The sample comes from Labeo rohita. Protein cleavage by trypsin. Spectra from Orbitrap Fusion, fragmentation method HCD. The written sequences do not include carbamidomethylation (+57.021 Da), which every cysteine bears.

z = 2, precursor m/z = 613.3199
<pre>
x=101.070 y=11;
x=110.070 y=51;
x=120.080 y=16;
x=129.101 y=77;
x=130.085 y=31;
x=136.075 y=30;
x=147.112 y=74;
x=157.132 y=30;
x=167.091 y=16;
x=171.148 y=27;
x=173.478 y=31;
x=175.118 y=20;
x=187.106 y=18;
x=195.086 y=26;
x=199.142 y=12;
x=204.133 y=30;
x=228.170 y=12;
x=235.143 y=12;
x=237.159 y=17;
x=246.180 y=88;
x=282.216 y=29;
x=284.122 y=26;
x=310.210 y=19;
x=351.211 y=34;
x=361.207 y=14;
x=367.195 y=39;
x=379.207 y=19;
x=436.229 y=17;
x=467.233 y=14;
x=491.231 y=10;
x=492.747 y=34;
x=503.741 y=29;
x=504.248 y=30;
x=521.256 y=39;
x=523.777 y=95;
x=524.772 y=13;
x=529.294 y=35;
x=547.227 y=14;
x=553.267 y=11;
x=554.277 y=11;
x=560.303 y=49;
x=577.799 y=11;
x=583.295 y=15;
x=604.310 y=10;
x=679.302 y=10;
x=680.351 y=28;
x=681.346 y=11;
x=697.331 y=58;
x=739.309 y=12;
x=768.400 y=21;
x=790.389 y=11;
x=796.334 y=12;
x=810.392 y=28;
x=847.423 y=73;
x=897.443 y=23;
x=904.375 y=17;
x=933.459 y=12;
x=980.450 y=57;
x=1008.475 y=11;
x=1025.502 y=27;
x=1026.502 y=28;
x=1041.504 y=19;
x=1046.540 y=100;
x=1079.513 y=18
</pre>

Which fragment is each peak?
y2+ 246.180
y1-H2O+ 129.101
y1+ 147.112
y8+ 847.423
b7+ 697.331
b10+ 980.450
imm H 110.070
y10++ 521.256
y5+ 529.294
a4+ 351.211
y9++ 492.747
y1-NH3+ 130.085
a2+ 157.132
PAD internal 284.122
b4+ 379.207
y10+ 1041.504
b11+ 1079.513
b5+ 436.229
imm F 120.080
b6+ 583.295
y3+ 361.207
y2-H2O+ 228.170
y11++ 577.799
precursor-H2O++ 604.310

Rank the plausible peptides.
ALGHGFNPADVK (confidence 99%)

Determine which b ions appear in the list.
b4, b5, b6, b7, b10 and b11.